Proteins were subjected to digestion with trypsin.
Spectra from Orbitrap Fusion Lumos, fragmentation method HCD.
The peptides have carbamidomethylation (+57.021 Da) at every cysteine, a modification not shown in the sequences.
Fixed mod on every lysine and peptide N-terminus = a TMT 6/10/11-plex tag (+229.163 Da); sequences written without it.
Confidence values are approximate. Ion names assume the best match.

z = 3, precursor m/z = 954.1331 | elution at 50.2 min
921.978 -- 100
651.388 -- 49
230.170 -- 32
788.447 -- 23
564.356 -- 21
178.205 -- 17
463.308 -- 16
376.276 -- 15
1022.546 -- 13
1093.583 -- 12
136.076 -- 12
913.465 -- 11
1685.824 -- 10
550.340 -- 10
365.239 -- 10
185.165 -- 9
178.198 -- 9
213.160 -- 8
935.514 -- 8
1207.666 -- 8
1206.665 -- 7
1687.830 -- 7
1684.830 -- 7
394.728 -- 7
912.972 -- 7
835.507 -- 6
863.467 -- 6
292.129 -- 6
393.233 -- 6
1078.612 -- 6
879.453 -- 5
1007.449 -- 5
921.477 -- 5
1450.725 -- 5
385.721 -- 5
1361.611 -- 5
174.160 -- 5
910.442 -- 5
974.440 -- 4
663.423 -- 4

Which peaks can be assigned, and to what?
376.276 → y(1)
463.308 → y(2)
564.356 → y(3)
651.388 → y(4)
788.447 → y(5)
394.728 → y(5)++
935.514 → y(6)
1022.546 → y(7)
1093.583 → y(8)
1206.665 → y(9)
393.233 → b(1)
385.721 → y(5)-H2O++
365.239 → a(1)
136.076 → imm. Y
230.170 → cleaved tag
1207.666 → y(9) 13C

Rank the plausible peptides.
1) YQMGHEYSSNVELASFHSTSK - near certain, 99%

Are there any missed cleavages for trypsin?
None.

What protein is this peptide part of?
Alanine aminotransferase 2 (Gpt2, Q8BGT5), residues 320 to 340.

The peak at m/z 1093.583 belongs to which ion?
That's y(8) at m/z 1093.583, in other words the last 8 residues (ASFHSTSK), charge 1+.

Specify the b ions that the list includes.
b1.